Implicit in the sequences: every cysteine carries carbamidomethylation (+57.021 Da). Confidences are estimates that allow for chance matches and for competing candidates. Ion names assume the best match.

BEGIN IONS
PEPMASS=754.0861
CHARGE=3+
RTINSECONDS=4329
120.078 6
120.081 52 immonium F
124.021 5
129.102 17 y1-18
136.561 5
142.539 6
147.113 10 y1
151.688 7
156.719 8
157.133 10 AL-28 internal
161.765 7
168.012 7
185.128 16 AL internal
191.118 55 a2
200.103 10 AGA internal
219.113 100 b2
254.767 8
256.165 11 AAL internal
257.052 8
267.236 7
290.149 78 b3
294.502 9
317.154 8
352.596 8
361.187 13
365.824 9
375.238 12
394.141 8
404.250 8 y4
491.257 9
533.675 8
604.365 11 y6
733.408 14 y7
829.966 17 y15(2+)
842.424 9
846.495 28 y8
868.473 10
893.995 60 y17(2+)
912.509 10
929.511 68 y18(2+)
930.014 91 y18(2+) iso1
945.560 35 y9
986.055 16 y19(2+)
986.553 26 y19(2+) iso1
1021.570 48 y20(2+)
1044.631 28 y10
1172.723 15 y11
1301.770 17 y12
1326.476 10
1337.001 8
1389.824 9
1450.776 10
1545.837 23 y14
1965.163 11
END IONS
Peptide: FAALAGAIDEEKVVLESLGSIK
Confidence in the match: 0.99
Modified residues: none
Molecular formula: C102H170N24O33
Calculated mass: 2259.2362 Da
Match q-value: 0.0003
Protein: Delta-aminolevulinic acid dehydratase (hemB, P0ACB2)
Organism: Escherichia coli
Precursor neutral mass: 2259.236 Da
Order not fixed by the main ion series: F1-A2, G6-A7, D9-E10, S17-L18, G19-I21

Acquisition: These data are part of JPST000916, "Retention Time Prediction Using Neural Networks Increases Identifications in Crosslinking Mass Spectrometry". The material is from Escherichia coli. Recorded for this sample: material: Fanconi anaemia monoubiquitin ligase complex; extract: SCX fractionation; fraction: SCX 25 to 28. Proteolysis was carried out with trypsin. What were the spectra measured on? Q Exactive.